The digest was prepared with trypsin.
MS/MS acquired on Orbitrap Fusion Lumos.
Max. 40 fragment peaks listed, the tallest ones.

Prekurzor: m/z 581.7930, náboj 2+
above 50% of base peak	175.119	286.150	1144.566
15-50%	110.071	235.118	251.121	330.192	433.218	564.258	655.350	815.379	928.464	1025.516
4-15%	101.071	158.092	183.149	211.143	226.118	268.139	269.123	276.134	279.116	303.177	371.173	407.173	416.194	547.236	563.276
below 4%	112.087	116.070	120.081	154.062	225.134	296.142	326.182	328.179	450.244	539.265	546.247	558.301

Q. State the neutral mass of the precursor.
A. 1161.571 Da, where the mass equals 2 times (m/z − 1.00728).

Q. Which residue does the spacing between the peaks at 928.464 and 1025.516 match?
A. Gap 97.052: proline (P), residue mass 97.053.

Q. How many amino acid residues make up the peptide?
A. 11 residues.

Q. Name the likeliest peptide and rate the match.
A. HPLC[+57.0215]PGASPAR, confident, 99%

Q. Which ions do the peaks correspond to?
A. 175.119 y1; 558.301 y6; 655.350 y7; 328.179 y7^2+; 815.379 y8; 928.464 y9; 1025.516 y10; 235.118 b2; 158.092 y1-17; 326.182 y3-17; 330.192 b3-18; 183.149 int(PL-28); 211.143 int(PL); 226.118 int(PGA); 371.173 int(PLC[+57.0215]); 110.071 imm H; 112.087 imm R-17

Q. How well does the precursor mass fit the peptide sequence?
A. Calculated m/z: 581.7929; error: +0.1 ppm.

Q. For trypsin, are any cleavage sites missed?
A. No missed sites.

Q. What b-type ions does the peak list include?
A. b2.

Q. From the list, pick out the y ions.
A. y1, y6, y7, y8, y9 and y10.